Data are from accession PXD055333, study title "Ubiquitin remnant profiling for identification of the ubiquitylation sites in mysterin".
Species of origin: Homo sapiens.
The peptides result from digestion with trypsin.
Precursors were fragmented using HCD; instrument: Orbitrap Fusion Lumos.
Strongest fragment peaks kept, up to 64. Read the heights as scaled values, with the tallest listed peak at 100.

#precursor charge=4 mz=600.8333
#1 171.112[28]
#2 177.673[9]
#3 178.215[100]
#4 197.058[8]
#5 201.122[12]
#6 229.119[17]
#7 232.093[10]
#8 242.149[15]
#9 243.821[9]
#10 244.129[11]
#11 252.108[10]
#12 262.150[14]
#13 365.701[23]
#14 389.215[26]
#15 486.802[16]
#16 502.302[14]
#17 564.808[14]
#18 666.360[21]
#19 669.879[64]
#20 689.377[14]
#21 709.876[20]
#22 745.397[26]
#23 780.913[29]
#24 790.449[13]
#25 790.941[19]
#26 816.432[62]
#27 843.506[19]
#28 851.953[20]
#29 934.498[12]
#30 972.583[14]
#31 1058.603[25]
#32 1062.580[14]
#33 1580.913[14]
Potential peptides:
1) K(+114.04)LAAGHELQPLAIVDQRPSSR | fairly confident
Mods: a diglycine remnant of ubiquitin on K1
Formula: C103H174N34O32
Theoretical neutral mass: 2399.3033 Da
Precursor mass error: +0.3 ppm
Intensity explained: 20%
Source protein: Gap junction alpha-1 protein (GJA1, P17302)
Location: 346-366
Species: Homo sapiens
Residues whose order the peaks leave open: K1-E7, L8-Q9, P10-L11, A12-D15, Q16-S19, S20-R21
Annotated peaks:
- y2, 262.150
- y6++, 365.701
- y10++, 564.808
- y12++, 669.879
- y14++, 790.449
- b9, 1062.580